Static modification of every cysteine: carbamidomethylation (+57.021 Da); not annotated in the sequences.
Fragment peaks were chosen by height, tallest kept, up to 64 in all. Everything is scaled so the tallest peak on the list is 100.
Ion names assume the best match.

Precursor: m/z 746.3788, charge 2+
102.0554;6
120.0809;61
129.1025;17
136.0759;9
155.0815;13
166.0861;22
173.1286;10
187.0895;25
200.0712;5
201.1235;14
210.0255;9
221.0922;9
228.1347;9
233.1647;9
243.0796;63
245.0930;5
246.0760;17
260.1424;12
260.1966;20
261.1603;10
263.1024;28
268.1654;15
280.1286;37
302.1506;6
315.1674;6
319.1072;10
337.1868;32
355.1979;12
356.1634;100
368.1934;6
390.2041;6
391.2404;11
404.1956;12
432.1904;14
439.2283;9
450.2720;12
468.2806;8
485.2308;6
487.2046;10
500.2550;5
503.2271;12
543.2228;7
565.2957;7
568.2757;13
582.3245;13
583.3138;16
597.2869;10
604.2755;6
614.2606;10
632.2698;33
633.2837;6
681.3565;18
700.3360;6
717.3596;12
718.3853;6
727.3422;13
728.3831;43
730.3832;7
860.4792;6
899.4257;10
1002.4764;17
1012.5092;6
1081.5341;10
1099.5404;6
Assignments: [(166.0861, "y1"), (280.1286, "y2"), (860.4792, "y8"), (319.1072, "b4"), (432.1904, "b5"), (503.2271, "b6"), (632.2698, "b7"), (899.4257, "b10"), (1012.5092, "b11"), (1099.5404, "b12"), (263.1024, "y2-NH3"), (368.1934, "b5-CH4SO"), (439.2283, "b6-CH4SO"), (568.2757, "b7-CH4SO"), (614.2606, "b7-H2O"), (681.3565, "b8-CH4SO"), (727.3422, "b8-H2O"), (1081.5341, "b12-H2O"), (404.1956, "a5"), (604.2755, "a7"), (228.1347, "internal-GGL"), (268.1654, "internal-IPG"), (315.1674, "internal-SIN"), (355.1979, "internal-PGLS"), (468.2806, "internal-PGLSI"), (582.3245, "internal-PGLSIN"), (102.0554, "immonium E"), (120.0809, "immonium F")]
Putative peptide: M[Oxidation]GGGLAEIPGLSINF [near certain]
PTMs: oxidation on M1
Molecular formula: C66H106N16O21S
Theoretical neutral mass: 1490.7439 Da
Explained intensity: 42%
Cleavages seen: 9 of 14
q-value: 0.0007
Source protein: Peroxisomal multifunctional enzyme type 2 (HSD17B4, P51659)
Protein's organism: Homo sapiens
Precursor neutral mass: 1490.743 Da
Peptide ends: one end was not made by the enzyme
Order not fixed by the main ion series: M1-G4, I8-G10

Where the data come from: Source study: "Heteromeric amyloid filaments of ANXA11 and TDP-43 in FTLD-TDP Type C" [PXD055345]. In terms of species, the sample is from Homo sapiens. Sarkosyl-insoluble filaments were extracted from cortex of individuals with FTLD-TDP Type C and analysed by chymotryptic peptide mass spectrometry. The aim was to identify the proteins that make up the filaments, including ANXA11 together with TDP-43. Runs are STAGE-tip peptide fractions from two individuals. Experimental condition: material: prefrontal cortex, sarkosyl-insoluble filament extract; clinical group: FTLD-TDP type C; extract: sarkosyl-insoluble, chymotrypsin digest; fraction: 1. Protease used: chymotrypsin. Spectra were recorded on Q Exactive Plus using HCD fragmentation.